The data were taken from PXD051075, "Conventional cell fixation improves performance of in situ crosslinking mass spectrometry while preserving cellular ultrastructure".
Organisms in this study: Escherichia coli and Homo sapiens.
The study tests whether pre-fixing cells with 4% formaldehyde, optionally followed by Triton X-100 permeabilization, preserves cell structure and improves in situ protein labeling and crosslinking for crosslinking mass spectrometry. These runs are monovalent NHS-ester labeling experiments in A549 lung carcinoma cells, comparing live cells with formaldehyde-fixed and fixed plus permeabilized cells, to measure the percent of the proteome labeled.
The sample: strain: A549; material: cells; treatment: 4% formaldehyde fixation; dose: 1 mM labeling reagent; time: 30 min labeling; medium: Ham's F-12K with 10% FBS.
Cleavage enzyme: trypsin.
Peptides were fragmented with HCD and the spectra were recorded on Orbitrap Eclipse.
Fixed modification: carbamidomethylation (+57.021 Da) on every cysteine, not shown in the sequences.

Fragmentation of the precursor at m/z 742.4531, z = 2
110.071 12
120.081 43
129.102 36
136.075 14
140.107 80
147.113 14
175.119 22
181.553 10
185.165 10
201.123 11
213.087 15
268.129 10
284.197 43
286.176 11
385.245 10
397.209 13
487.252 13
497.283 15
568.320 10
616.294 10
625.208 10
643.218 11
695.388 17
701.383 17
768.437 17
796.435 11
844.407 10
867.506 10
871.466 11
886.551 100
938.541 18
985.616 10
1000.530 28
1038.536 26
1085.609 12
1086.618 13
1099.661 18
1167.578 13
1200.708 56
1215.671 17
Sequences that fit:
* VK[Propionyl]TNVPVK[Propionyl]LFAR (prob. 40%)
* other (prob. 60%)
Ions assigned: 120.08 -> immonium F; 175.12 -> y1; 284.20 -> b2; 385.25 -> b3; 886.55 -> y7; 985.62 -> y8; 1099.66 -> y9; 1200.71 -> y10